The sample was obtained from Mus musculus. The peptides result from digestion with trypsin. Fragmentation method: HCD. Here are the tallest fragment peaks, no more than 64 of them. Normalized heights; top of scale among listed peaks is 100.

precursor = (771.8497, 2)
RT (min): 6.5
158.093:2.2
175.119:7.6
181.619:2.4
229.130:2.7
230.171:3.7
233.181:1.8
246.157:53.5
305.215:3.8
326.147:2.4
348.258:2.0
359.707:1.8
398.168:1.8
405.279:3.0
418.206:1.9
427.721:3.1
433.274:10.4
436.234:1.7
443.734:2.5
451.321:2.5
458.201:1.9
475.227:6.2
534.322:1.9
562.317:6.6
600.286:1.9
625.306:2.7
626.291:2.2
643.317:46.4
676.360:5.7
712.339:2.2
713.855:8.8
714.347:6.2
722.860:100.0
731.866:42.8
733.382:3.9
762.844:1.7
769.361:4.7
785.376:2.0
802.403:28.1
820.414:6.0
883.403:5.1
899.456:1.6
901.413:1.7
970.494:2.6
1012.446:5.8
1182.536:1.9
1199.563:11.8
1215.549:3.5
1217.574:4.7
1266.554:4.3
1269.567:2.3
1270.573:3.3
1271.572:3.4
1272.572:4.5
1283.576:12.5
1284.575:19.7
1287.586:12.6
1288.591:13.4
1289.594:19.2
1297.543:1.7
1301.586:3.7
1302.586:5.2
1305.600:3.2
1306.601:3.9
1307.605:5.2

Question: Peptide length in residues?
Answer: Residue count: 12.

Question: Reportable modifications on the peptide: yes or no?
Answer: Yes, modified as follows: a TMTpro tag on the N-terminus and phosphorylation on S5.

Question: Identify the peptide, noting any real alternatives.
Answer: [TMTpro]-QENGS[Phospho]PAGGDAR
Estimated confidence: 0.99
Other candidates: nothing close

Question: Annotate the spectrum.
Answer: y1 175.12 | y2 246.16 | y4 418.21 | y5 475.23 | y7 643.32 | b1 433.27 | b2 562.32 | b3 676.36 | b4 733.38 | b10 1297.54 | y1-NH3 158.09 | y2-NH3 229.13 | y5-NH3 458.20 | y7-H2O 625.31 | y7-NH3 626.29 | y8-H3PO4 712.34 | y9-H3PO4 769.36 | y10-H3PO4 883.40 | y11-H3PO4 1012.45 | b5-H3PO4 802.40 | b6-H3PO4 899.46 | b7-H3PO4 970.49 | b10-H3PO4 1199.56 | a1 405.28 | a2 534.32 | p-H3PO4 2+ 722.86 | p-H2O 2+ 762.84 | PAGGD internal 398.17 | tag ion 305.22

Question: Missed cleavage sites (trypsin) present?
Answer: Missed cleavages: none.

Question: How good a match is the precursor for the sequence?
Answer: The calculated value is m/z 771.8471, and the resulting error is +3.4 ppm.

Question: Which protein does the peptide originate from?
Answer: Acyl-CoA:lysophosphatidylglycerol acyltransferase 1 (Lpgat1, Q91YX5), residues 229 to 240.